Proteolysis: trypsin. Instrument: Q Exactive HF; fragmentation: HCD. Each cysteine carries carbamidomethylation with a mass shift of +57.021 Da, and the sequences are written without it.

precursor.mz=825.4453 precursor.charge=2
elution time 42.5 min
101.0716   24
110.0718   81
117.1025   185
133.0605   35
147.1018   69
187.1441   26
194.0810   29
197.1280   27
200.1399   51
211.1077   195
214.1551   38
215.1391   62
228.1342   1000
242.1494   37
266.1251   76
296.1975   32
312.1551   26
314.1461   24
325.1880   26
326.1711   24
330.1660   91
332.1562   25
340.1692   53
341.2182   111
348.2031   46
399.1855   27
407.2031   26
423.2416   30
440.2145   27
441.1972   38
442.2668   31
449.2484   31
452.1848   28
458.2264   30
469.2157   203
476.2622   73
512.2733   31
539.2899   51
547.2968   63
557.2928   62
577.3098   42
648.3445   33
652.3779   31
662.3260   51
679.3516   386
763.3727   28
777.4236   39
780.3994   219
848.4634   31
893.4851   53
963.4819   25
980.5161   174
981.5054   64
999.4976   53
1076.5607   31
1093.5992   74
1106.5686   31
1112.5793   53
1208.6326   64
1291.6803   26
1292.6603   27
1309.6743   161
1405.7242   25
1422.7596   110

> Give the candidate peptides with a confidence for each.
VQITDLSITPLHQAN, 99%

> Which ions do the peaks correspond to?
101.0716: Imm-Q
110.0718: Imm-H
133.0605: y1
187.1441: int(IT-CO)
197.1280: int(IT-H2O)
200.1399: a2
211.1077: b2-NH3
214.1551: int(QI-CO)
215.1391: int(IT)
228.1342: b2
242.1494: int(QI)
266.1251: int(HQ)
312.1551: int(ITD-H2O)
314.1461: y3-H2O
330.1660: int(ITD)
332.1562: y3
341.2182: b3
348.2031: int(PLH)
442.2668: b4
449.2484: int(TPLH)
452.1848: y4-NH3
458.2264: int(QITD)
469.2157: y4
476.2622: int(PLHQ)
547.2968: int(PLHQA)
557.2928: b5
662.3260: y6-NH3
679.3516: y6
763.3727: y7-NH3
780.3994: y7
893.4851: y8
963.4819: y9-NH3
980.5161: y9
1093.5992: y10
1208.6326: y11
1309.6743: y12
1405.7242: y13-NH3
1422.7596: y13